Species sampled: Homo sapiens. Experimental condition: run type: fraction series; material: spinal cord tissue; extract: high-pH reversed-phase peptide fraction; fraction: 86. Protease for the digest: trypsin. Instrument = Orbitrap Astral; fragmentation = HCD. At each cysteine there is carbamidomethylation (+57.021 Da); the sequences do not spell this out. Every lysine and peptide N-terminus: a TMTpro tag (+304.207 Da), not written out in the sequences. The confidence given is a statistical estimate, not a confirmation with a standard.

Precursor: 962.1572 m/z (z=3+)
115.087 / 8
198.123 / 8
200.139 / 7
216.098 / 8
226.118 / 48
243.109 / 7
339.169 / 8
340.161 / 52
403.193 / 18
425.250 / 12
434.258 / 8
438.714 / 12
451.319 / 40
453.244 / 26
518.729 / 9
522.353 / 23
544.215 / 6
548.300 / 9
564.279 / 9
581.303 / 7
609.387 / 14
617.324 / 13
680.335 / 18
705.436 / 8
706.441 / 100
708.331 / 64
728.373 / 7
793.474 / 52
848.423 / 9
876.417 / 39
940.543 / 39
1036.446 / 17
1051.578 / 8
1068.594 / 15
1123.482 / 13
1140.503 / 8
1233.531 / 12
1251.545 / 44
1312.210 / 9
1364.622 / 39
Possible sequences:
  ENCPACSQLPQNIQFSPSAK (prob. 0.99)
Modifications: only the fixed ones
Chemical formula: C111[13C]14H200N30[15N]4O39S2
Mass error: -0.2 ppm
Explained intensity: 86%
Backbone bonds with an ion: 15 of 19
Protein match: NEDD8-activating enzyme E1 catalytic subunit (UBA3, Q8TBC4)
Organism: Homo sapiens
Explained peaks: y4 at 706.441; b3 at 708.331; y5 at 793.474; int PQN at 340.161; int PQ at 226.118; b8 at 1251.545; y1 at 451.319; b9 at 1364.622; y6 at 940.543; b5 at 876.417; int LPQN at 453.244; y2 at 522.353; a3 at 680.335; b6 at 1036.446; y7 at 1068.594; y3 at 609.387; b7 at 1123.482; b8-H2O at 1233.531; b2 at 548.300; a5 at 848.423; int PQ-CO at 198.123; int SQ at 216.098; y7-NH3 at 1051.578; b1 at 434.258; int QN at 243.109; int PQNIQF at 728.373; int PQNIQ at 581.303; int PACSQ at 544.215